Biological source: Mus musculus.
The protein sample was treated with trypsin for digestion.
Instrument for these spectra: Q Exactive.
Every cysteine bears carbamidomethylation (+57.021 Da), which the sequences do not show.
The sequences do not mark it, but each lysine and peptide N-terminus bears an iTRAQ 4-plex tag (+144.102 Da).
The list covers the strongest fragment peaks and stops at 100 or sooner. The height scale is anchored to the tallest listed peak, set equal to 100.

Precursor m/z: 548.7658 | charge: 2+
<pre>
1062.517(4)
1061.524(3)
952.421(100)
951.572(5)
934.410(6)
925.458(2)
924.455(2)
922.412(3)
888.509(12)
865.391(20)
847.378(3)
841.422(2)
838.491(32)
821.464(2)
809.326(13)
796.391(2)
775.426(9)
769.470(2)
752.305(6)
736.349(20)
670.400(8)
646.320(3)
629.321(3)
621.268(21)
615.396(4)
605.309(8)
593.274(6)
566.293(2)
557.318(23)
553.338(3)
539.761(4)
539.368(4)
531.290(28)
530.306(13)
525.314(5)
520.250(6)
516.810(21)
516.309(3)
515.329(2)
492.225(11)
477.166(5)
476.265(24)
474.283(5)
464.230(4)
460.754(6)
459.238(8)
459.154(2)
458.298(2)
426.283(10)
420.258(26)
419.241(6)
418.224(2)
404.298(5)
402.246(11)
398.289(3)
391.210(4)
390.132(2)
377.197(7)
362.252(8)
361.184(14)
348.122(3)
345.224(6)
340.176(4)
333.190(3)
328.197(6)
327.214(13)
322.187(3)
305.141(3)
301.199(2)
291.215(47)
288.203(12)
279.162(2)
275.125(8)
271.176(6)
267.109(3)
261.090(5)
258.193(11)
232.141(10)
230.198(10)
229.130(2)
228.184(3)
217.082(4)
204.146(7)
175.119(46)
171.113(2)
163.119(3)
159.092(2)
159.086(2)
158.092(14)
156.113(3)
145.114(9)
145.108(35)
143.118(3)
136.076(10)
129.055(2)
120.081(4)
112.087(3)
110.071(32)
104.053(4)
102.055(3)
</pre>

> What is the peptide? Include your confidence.
SEMEMGLR (prob. 99%)

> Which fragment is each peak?
y1 +R = 175.119, y2 +L = 288.203, y3 +G = 345.224, y4 +M = 476.265, y5 +E = 605.309, y6 +M = 736.349, y7 +E = 865.391, b1 +S = 232.141, b2 +E = 361.184, b3 +M = 492.225, b4 +E = 621.268, b5 +M = 752.305, b6 +G = 809.326, b7 +L = 922.412, y1-NH3 = 158.092, y2-NH3 = 271.176, y3-H2O = 327.214, y3-NH3 = 328.197, y4-NH3 = 459.238, y7-H2O = 847.378, a1 = 204.146, a2 = 333.190, a3 = 464.230, a4 = 593.274, parent-H2O 2+ = 539.761, int(EME) = 390.132, E immonium = 102.055, M immonium = 104.053, R-NH3 immonium = 112.087, cleaved tag = 145.108

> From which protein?
Hexokinase-1 (Hk1, P17710), residues 549 to 556.

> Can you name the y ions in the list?
y1, y2, y3, y4, y5, y6 and y7.